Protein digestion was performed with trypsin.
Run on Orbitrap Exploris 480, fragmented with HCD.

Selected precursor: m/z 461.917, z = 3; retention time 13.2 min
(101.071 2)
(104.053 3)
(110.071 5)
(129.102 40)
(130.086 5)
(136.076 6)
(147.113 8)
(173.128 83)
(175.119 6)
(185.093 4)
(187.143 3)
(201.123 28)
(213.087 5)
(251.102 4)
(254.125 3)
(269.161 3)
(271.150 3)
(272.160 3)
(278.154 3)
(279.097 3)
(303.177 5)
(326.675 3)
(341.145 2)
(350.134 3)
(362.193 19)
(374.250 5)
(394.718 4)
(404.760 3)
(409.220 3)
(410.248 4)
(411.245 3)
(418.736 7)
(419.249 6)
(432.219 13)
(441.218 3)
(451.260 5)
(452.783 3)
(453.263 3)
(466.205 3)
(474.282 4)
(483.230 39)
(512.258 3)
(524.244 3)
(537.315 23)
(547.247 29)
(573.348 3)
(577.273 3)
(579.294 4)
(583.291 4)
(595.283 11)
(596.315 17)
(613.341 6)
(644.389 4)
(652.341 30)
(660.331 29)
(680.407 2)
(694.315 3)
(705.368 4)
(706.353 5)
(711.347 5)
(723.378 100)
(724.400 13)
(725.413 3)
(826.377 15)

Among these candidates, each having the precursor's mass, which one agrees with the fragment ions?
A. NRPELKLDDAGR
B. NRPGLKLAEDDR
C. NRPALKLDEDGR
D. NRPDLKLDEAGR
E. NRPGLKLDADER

NRPDLKLDEAGR, candidate D. Matched ions (b and y): 3 for A, 2 for B, 3 for C, 11 for D and 2 for E.

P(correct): 99%
Ions assigned: y1 at 175.119, b2-17 at 254.125, b2 at 271.150, y3 at 303.177, y7^2+ at 394.718, b7-18^2+ at 410.248, b7^2+ at 419.249, y4 at 432.219, y8^2+ at 451.260, b4-17 at 466.205, b4 at 483.230, y5 at 547.247, b5-17 at 579.294, b5 at 596.315, y6 at 660.331